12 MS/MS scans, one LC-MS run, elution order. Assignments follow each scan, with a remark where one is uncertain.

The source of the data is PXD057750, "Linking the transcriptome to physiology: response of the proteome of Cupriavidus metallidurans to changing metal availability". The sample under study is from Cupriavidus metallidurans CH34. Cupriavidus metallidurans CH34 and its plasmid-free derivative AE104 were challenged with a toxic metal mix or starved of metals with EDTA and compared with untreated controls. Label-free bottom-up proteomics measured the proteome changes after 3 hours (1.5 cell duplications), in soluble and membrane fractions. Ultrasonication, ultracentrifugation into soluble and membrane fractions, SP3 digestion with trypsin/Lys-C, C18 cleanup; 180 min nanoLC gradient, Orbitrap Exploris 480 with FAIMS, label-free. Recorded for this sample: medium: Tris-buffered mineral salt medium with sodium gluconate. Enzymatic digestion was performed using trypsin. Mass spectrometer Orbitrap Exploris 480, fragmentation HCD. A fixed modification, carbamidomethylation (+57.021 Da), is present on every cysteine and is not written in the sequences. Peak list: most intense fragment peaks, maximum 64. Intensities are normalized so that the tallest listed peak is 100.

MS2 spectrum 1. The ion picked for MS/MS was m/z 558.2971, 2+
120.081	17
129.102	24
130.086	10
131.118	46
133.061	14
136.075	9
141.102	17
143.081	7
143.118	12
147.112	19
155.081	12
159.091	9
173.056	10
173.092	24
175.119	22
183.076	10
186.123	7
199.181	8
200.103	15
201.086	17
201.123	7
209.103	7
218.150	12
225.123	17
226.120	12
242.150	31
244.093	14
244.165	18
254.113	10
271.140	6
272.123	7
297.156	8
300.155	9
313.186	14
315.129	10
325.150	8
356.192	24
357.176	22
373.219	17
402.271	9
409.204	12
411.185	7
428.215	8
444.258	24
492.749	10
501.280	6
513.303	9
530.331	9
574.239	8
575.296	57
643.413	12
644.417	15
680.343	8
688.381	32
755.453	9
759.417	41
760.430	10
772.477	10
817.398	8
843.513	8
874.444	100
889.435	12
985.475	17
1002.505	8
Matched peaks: y1 +R (175.12); y3 +PT (373.22); y4 +A (444.26); y5 +M (575.30); y6 +I (688.38); y7 +A (759.42); y8 +D (874.44); y9 +Q (1002.51); b2 +LQ (242.15); b3 +D (357.18); b4 +A (428.22); y3-NH3 (356.19); y9-NH3 (985.48); y9-H2O 2+ (492.75); b2-NH3 (225.12); b4-NH3 (411.19); internal-QD (244.09); internal-DAI (300.16); internal-QDA (315.13)
Matches:
1) LQDAIMAPTR - 99%
Organism: Cupriavidus metallidurans
Observed mass: 1114.580 Da
Likely co-fragmented peptide: EAAAQIQALAK/2 at m/z 557.32, with y1 (147.11); b2 (201.09); y2 (218.15); b3 (272.12); y4 (402.27); y5 (530.33); y6 (643.41)

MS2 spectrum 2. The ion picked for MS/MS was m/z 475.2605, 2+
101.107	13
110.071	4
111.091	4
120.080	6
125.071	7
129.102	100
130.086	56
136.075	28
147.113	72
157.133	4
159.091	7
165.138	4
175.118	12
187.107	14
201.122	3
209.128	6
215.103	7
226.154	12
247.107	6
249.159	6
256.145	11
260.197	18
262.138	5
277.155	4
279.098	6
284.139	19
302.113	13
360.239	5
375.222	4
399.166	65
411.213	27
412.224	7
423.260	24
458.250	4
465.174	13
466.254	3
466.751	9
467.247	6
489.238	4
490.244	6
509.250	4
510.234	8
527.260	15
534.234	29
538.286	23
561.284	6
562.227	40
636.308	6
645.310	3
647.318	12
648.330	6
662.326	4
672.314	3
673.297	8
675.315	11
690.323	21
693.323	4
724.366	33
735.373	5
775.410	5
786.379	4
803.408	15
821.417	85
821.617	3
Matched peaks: y1 +K (147.11); y2 +L (260.20); y3 +Y (423.26); y4 +D (538.29); y5 +W (724.37); y6 +P (821.42); y6 2+ (411.21); b2 +KP (226.15); b4 +WD (527.26); b5 +Y (690.32); b6 +L (803.41); y1-H2O (129.10); y1-NH3 (130.09); b2-NH3 (209.13); b4-H2O (509.25); b4-NH3 (510.23); b5-H2O (672.31); b5-NH3 (673.30); b6-NH3 (786.38); a1 (101.11); a5 (662.33); a6 (775.41); parent-H2O 2+ (466.25); parent-NH3 2+ (466.75); internal-YL-CO (249.16); internal-PW-CO (256.15); internal-YL (277.16); internal-DY (279.10); internal-PW (284.14); internal-WD (302.11); internal-PWD (399.17); internal-WDY (465.17); internal-PWDY (562.23); internal-PWDYL (675.32); immonium Y (136.08); immonium W (159.09)
Matches:
1) KPWDYLK - 99%
Organism: Cupriavidus metallidurans
Observed mass: 948.506 Da

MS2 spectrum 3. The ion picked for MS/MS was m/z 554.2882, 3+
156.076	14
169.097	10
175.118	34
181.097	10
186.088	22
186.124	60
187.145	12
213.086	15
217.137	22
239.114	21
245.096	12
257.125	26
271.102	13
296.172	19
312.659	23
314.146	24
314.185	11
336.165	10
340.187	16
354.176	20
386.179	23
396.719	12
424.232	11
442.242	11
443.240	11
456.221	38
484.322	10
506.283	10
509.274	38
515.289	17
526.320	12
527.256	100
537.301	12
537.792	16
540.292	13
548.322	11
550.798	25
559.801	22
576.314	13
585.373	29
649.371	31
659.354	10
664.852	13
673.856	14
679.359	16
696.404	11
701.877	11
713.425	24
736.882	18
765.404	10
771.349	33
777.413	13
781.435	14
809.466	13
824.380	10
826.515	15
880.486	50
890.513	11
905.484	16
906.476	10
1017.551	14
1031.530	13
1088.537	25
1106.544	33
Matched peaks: y1 +R (175.12); y4 +M[Oxidation]LL (548.32); y5 +T (649.37); y7 +LQ (890.51); b4 (456.22); b5 +A (527.26); b6 2+ +P (312.66); b7 +M[Oxidation] (771.35); b7 2+ (386.18); y4-CH4SO (484.32); y5-CH4SO (585.37); y7-CH4SO (826.52)
Matches:
1) SRPDAPM[Oxidation]LQTM[Oxidation]LLR - 99%
Organism: Cupriavidus metallidurans
Observed mass: 1659.843 Da

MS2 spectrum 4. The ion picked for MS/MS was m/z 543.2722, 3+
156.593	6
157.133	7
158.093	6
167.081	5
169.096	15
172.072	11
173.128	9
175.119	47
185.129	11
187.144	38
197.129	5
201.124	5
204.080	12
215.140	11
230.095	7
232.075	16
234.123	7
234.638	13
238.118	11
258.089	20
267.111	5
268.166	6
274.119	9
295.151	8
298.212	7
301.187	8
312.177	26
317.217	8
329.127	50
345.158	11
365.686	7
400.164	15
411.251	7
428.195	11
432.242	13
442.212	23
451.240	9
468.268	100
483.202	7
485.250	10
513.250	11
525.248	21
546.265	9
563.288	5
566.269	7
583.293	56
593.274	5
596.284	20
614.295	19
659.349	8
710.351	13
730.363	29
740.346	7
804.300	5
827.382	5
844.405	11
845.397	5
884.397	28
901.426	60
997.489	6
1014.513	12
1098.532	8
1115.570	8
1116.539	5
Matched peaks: y1 +R (175.12); y2 +H (312.18); y2 2+ (156.59); y3 +V (411.25); y4 +G (468.27); y4 2+ (234.64); y5 +D (583.29); y6 +F (730.36); y6 2+ (365.69); y7 +N (844.41); y8 +G (901.43); y9 +I (1014.51); y10 +T (1115.57); b2 +AP (169.10); b3 +C (329.13); b4 +A (400.16); b5 +L (513.25); b6 +T (614.30); y1-NH3 (158.09); y2-NH3 (295.15); y4-NH3 (451.24); y5-NH3 (566.27); y7-NH3 (827.38); y8-NH3 (884.40); y8-H2O 2+ (442.21); y9-NH3 (997.49); y10-NH3 (1098.53); b6-H2O (596.28); a5 (485.25); internal-AL-CO (157.13); internal-GN (172.07); internal-AL (185.13); internal-LT-CO (187.14); internal-LT-H2O (197.13); internal-CA-CO (204.08); internal-LT (215.14); internal-PC-CO (230.10); internal-CA (232.08); internal-PC (258.09); internal-CAL (345.16)
Matches:
1) APCALTIGNFDGVHR - 99%
Organism: Cupriavidus metallidurans
Observed mass: 1626.795 Da

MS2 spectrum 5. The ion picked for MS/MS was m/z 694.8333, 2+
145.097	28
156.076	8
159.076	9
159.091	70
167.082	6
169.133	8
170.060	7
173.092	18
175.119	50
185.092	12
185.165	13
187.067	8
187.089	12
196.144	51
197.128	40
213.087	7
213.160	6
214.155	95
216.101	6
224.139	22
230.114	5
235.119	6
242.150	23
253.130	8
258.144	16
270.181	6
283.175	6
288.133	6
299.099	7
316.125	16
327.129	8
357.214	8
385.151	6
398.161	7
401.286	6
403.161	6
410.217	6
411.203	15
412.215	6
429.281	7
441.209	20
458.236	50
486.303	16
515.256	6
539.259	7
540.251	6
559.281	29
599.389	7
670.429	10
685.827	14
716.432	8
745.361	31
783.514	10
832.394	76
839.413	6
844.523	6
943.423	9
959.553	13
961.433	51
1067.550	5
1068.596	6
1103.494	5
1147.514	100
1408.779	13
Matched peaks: y1 +R (175.12); y4 +PAD (458.24); y5 +T (559.28); y6 +W (745.36); y7 +S (832.39); y8 +E (961.43); y9 +W (1147.51); b2 +QI (242.15); y4-NH3 (441.21); y8-H2O (943.42); b2-H2O (224.14); b3-H2O (410.22); b3-NH3 (411.20); b4-H2O (539.26); a2 (214.16); parent-H2O 2+ (685.83); internal-WT (288.13); internal-WES-H2O (385.15); internal-WES (403.16); immonium W (159.09)
Matches:
1) QIWESWTPADR - 99%
Organism: Cupriavidus metallidurans
Observed mass: 1387.652 Da
Likely co-fragmented peptide: TASGIVIPDNAAEKPDQGEVLAIGPGKK/4 at m/z 694.63, with b2 (173.09); y4 (429.28); y5 (486.30); y6 (599.39); y14 (1408.78)

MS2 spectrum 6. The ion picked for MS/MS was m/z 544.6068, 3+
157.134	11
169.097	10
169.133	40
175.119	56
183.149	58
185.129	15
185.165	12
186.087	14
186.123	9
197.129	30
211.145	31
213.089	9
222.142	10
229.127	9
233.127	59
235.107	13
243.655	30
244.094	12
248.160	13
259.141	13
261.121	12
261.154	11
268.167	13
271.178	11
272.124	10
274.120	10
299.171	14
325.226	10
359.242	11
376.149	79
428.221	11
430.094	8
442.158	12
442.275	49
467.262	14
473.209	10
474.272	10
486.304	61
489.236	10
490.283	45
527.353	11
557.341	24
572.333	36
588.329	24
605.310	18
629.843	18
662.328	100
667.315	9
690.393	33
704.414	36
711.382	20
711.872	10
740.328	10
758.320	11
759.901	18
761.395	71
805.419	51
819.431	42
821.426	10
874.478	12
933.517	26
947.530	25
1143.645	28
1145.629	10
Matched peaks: y1 +R (175.12); y3 +LA (359.24); y4 +M (490.28); y5 +D (605.31); y6 +G (662.33); y7 +V (761.40); y8 +I (874.48); y12 2+ (667.32); b3 +GGA (186.09); b4 +I (299.17); b5 +E (428.22); b8 +SDQ (758.32); y2-NH3 (229.13); b8-H2O (740.33); a4 (271.18); internal-VGD (272.12)
Matches:
1) GGAIESDQIVGDMLAR - 99%
Organism: Cupriavidus metallidurans
Observed mass: 1630.799 Da

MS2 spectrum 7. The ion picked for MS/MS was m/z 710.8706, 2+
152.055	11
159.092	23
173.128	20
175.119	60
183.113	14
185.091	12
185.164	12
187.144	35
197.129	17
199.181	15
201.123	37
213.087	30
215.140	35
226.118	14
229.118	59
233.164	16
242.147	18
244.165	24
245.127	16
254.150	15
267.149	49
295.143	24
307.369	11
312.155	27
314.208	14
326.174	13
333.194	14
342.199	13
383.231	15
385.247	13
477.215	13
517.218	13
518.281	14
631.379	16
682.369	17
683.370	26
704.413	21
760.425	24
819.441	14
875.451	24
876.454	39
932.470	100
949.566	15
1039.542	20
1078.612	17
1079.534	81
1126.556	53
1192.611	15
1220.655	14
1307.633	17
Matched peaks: y1 +R (175.12); y5 (631.38); y6 +E (760.43); y7 +D (875.45); y8 +G (932.47); y9 +F (1079.53); y10 +L (1192.61); y11 +D (1307.63); b2 +ID (229.12); b3 +L (342.20); a2 (201.12); a3 (314.21)
Matches:
1) IDLFGDEIETIR - 99%
Organism: Cupriavidus metallidurans
Observed mass: 1419.727 Da

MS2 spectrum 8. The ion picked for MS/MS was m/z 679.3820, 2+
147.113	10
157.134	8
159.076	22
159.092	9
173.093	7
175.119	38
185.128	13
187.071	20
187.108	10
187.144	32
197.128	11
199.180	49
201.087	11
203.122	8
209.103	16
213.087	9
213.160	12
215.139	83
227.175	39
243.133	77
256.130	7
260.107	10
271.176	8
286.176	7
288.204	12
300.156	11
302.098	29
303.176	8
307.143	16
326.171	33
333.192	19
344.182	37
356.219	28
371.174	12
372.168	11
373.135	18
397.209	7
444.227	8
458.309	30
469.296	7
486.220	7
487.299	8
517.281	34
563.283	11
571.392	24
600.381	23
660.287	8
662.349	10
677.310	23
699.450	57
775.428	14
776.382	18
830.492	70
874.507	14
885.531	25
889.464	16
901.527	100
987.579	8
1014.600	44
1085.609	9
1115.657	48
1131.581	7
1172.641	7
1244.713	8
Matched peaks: y1 +K (147.11); y2 +C (307.14); y4 +PL (517.28); y5 +C (677.31); y6 +V (776.38); y7 +L (889.46); y9 +EI (1131.58); b2 +LL (227.18); b3 +E (356.22); y5-NH3 (660.29); a2 (199.18)
Matches:
1) LLEILVCPLCK - 99%
Organism: Cupriavidus metallidurans
Observed mass: 1356.749 Da

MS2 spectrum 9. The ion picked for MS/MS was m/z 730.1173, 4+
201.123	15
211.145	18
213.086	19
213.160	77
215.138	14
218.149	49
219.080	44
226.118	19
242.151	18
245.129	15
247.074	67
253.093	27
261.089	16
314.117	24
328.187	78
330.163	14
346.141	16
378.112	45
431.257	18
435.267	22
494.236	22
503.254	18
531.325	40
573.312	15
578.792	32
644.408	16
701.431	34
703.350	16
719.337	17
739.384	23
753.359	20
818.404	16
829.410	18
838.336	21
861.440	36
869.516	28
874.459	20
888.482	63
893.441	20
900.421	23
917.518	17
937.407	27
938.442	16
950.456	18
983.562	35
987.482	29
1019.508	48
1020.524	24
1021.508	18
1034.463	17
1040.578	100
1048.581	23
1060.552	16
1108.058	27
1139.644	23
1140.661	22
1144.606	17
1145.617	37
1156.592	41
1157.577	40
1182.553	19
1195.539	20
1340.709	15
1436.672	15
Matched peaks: y2 +AK (218.15); y4 +NV (431.26); y9 (888.48); y10 +M (1019.51); y11 +H (1156.59); y11 2+ (578.79); y13 +AI (1340.71); y14 2+ +H (739.38); y16 2+ +PF (861.44); y18 2+ +HD (987.48); y21 2+ +GAL (1108.06); b2 +LV (213.16); b3 +D (328.19); b6 +MML (703.35); y2-NH3 (201.12); internal-LGA (242.15); internal-VDM (346.14); internal-DMM (378.11)
Matches:
1) LVDMMLGALHDPFHAIHMGVTAENVAK - 90%
Organism: Cupriavidus metallidurans
Observed mass: 2916.440 Da
Likely co-fragmented peptide: EAMEYDVVIVGGGPAGLATAIR/3 at m/z 730.38, with y5 (531.33); y6 (644.41); y7 (701.43); y9 (869.52); y11 (983.56); y12 (1040.58)

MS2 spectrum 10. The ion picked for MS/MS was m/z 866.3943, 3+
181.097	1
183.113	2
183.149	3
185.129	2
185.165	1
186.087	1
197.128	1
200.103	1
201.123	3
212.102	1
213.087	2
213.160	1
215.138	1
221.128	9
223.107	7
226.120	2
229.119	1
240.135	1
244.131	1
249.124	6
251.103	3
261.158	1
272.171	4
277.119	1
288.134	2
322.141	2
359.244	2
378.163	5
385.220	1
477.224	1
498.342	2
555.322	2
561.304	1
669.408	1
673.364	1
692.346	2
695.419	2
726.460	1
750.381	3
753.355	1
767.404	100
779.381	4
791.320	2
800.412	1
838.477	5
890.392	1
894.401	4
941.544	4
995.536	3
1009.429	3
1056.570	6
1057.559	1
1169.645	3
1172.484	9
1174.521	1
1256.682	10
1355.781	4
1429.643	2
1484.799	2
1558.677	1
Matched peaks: y3 +ALR (359.24); y5 +SD (561.30); y6 +M (692.35); y7 +S (779.38); y8 +D (894.40); y9 +D (1009.43); y10 +Y (1172.48); y13 +GTV (1429.64); b2 +SY (251.10); b3 +A (322.14); y14-H2O (1558.68); b8-H2O (791.32); b9-H2O (890.39); a2 (223.11)
Matches:
1) SYAAEDATVIFGTVYDDSMSDALR - 90%
Organism: Cupriavidus metallidurans
Observed mass: 2596.161 Da

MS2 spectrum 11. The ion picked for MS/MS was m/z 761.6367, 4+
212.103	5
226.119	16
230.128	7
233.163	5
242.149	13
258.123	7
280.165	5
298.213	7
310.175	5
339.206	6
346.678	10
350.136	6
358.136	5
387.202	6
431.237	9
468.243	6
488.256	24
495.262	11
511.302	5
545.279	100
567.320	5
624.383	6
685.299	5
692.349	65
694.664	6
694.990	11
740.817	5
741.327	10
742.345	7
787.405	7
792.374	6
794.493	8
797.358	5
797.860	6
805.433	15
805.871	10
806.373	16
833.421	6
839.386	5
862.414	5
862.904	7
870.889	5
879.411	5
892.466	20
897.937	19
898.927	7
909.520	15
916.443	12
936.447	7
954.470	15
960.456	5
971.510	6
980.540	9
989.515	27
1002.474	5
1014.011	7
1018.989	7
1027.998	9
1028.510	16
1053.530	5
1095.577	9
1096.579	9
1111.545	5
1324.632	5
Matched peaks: y4 (431.24); y5 +G (488.26); y6 +G (545.28); y7 +F (692.35); y7 2+ (346.68); y8 +L (805.43); y9 +S (892.47); y10 +P (989.52); y10 2+ (495.26); b3 +ALL (298.21); b16 2+ (897.94); b17 2+ +L (954.47); y10-H2O (971.51); b6-NH3 (567.32); b20-NH3 2+ (1111.55); internal-LQ (242.15)
Matches:
1) ALLQGTFDQVNHHFGELFPSLFGGGQAR - 90%
Organism: Cupriavidus metallidurans
Observed mass: 3042.518 Da

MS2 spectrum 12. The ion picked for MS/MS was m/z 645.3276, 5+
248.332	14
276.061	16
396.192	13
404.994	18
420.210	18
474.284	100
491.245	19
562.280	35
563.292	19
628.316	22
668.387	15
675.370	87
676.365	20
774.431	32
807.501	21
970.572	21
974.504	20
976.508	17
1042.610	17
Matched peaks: y4 (420.21); y5 +A (491.25); y6 +A (562.28); y7 +I (675.37); y8 +V (774.43); b9 (807.50); b10 +Y (970.57)
Matches:
1) KPVIAAVAGYALGGGCELAMMCDIVIAADSAK - 60%
2) none of these - 40%
Observed mass: 3221.602 Da